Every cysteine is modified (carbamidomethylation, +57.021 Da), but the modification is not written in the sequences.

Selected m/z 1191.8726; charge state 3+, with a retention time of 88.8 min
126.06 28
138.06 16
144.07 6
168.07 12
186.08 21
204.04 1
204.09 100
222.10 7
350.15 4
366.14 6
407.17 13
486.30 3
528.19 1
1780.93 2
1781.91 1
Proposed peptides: unidentified
Precursor neutral mass: 3572.596 Da

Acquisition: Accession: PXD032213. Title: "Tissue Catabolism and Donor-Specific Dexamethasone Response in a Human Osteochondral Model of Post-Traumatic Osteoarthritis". The sample is from Homo sapiens. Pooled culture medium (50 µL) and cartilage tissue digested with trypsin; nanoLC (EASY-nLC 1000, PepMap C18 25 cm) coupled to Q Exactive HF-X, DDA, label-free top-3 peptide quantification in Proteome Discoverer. Digestion of the proteins employed trypsin. The instrument was Q Exactive HF-X, and the fragmentation method was HCD.